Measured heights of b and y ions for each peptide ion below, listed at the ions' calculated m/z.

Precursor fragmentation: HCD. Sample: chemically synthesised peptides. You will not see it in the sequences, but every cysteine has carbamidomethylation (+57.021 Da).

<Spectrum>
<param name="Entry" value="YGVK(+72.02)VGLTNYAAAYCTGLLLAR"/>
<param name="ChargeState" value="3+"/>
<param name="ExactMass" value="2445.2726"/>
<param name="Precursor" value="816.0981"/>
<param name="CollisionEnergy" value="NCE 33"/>
<mz>175.119 221.092 246.156 320.160 359.240 395.229 445.753 472.324 502.774 520.277 584.306 585.408 619.345 619.824 642.430 655.343 676.366 690.862 743.477 789.451 890.498 964.009 1004.541 1167.604 1238.642 1309.679 1380.716</mz>
<rel_int>40.7 10.2 34.0 7.8 32.7 5.7 10.2 32.2 7.3 43.5 78.3 15.8 30.4 27.0 84.2 13.8 23.7 7.3 100.0 37.5 15.3 3.7 77.8 26.0 6.0 6.0 9.4</rel_int>
<ann>"y1" "b2" "y2" "b3" "y3" "b7 2+" "b8 2+" "y4" "b9 2+" "b4" "b10 2+" "y5" "b5" "b11 2+" "y6" "b12 2+" "b6" "b13 2+" "y7" "b7" "b8" "y18 2+" "b9" "b10" "b11" "b12" "b13"</ann>
</Spectrum>

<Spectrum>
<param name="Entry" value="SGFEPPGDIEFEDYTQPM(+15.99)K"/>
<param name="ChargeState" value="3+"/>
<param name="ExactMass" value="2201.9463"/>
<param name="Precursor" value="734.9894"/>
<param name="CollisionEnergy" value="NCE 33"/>
<mz>145.061 147.113 292.129 294.148 391.201 421.172 518.225 519.260 620.307 783.371 787.326 843.372 891.898 898.398 900.410 1027.440 1029.452 1174.509 1176.521 1303.551</mz>
<rel_int>7.5 13.5 28.7 7.9 100.0 16.3 4.5 3.8 14.8 10.0 11.1 3.8 8.3 29.0 18.4 14.6 23.0 11.9 7.3 4.5</rel_int>
<ann>"b2" "y1" "b3" "y2" "y3" "b4" "b5" "y4" "y5" "y6" "b8" "y14 2+" "y15 2+" "y7" "b9" "y8" "b10" "y9" "b11" "y10"</ann>
</Spectrum>

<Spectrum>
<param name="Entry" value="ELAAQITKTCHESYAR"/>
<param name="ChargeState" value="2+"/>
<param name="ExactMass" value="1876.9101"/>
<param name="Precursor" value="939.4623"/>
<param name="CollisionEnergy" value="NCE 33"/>
<mz>175.119 243.134 314.171 385.208 513.267 626.351 727.398</mz>
<rel_int>44.9 25.2 49.0 100.0 54.7 49.6 65.0</rel_int>
<ann>"y1" "b2" "b3" "b4" "b5" "b6" "b7"</ann>
</Spectrum>

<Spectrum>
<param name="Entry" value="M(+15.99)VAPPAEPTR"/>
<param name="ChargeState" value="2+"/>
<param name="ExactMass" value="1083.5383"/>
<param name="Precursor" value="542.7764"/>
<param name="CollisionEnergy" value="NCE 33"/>
<mz>175.119 247.111 276.167 318.148 335.680 373.219 384.206 415.201 419.725 502.262 573.299 670.352 712.333 767.405 809.386 838.442 937.510</mz>
<rel_int>2.6 30.0 0.2 38.7 7.1 8.4 32.3 0.3 0.3 1.7 3.0 19.5 0.1 100.0 0.7 35.6 3.2</rel_int>
<ann>"y1" "b2" "y2" "b3" "y6 2+" "y3" "y7 2+" "b4" "y8 2+" "y4" "y5" "y6" "b7" "y7" "b8" "y8" "y9"</ann>
</Spectrum>

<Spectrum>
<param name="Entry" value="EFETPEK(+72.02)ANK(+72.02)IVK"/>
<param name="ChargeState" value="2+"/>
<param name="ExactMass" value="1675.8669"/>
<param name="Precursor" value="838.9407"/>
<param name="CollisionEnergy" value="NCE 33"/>
<mz>147.113 246.181 277.118 359.265 406.161 472.792 507.209 559.381 585.840 636.364 673.424 744.461 944.578 1073.620 1170.673 1271.721 1400.763</mz>
<rel_int>16.7 14.0 32.1 4.5 15.0 1.8 3.7 9.8 51.4 3.0 13.8 25.8 27.8 14.4 100.0 15.6 9.6</rel_int>
<ann>"y1" "y2" "b2" "y3" "b3" "y7 2+" "b4" "y4" "y9 2+" "y10 2+" "y5" "y6" "y7" "y8" "y9" "y10" "y11"</ann>
</Spectrum>